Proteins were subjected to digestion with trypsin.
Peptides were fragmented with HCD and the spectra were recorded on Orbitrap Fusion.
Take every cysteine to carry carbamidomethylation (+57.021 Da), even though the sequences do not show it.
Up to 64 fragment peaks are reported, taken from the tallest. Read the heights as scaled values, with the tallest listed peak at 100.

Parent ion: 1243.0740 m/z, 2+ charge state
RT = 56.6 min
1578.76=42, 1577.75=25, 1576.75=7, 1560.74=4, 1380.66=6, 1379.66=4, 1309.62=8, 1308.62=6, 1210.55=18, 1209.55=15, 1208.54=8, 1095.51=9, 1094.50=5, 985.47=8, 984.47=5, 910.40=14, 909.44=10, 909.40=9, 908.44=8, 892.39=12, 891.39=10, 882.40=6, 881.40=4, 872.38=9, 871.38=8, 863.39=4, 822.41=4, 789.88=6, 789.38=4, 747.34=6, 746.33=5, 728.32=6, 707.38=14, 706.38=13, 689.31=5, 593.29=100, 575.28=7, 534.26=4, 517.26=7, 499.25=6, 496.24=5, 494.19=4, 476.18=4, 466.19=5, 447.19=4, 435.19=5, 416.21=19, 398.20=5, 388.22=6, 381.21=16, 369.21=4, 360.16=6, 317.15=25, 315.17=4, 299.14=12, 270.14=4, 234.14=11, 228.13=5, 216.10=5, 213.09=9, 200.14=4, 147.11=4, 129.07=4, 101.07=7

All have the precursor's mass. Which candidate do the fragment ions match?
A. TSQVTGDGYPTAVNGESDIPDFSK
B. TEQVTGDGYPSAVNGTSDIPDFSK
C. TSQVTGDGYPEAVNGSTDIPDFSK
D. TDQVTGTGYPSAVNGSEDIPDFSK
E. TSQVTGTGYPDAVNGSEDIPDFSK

Answer A: TSQVTGDGYPTAVNGESDIPDFSK. Counting the matched b and y ions gives 16 for A, 7 for B, 13 for C, 9 for D and 12 for E.

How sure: 0.99
Peak assignments:
- 147.11: y1
- 234.14: y2
- 381.21: y3
- 496.24: y4
- 593.29: y5
- 706.38: y6
- 908.44: y8
- 1094.50: y10
- 1208.54: y11
- 1576.75: y15
- 317.15: b3
- 416.21: b4
- 517.26: b5
- 689.31: b7
- 746.33: b8
- 909.40: b9
- 575.28: y5-H2O
- 299.14: b3-H2O
- 398.20: b4-H2O
- 499.25: b5-H2O
- 728.32: b8-H2O
- 891.39: b9-H2O
- 388.22: a4
- 881.40: a9
- 200.14: int QV-CO
- 213.09: int PD
- 216.10: int SQ
- 228.13: int QV
- 270.14: int PTA
- 315.17: int SQV
- 360.16: int PDF
- 369.21: int PTAV
- 447.19: int PDFS
- 101.07: Imm-Q